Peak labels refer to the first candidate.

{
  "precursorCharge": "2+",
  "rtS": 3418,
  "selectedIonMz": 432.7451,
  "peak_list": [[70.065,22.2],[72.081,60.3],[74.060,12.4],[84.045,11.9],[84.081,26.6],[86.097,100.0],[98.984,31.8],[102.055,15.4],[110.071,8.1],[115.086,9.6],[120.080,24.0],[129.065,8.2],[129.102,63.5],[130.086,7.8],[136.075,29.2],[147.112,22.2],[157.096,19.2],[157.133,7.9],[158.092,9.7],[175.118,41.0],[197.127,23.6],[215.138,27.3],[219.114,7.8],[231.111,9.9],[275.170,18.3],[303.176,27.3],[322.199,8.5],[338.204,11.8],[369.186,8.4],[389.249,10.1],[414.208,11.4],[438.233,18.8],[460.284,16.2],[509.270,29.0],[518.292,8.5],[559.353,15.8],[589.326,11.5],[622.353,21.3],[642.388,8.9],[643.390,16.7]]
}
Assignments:
* 147.112 = y1
* 275.170 = y3
* 438.233 = y4
* 509.270 = y5
* 622.353 = y6
* 129.102 = y1-18
* 130.086 = y1-17
* 338.204 = b3-18
* 102.055 = a1
* 215.138 = a2
* 84.045 = imm(E-18)
* 84.081 = imm(K-17)
* 86.097 = imm(L/I)
* 136.075 = imm(Y)
Top hit: EILAYGAK
Assignment confidence: confident, 99%
Formula: C40H65N9O12; Monoisotopic mass: 863.4753 Da; Precursor mass error: +0.4 ppm; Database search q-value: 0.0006; From protein: Pre-mRNA-splicing factor SYF1 (SYF1, Q04048); Observed mass: 863.476 Da; Residues whose order the peaks leave open: E1-I2, G6-A7

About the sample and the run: The sample originates from Saccharomyces cerevisiae. Recorded for this sample: material: whole cell lysate, affinity pulldown eluate; medium: YPD; time: mid-exponential phase. For digestion, trypsin was used. The mass spectrometer was Q Exactive.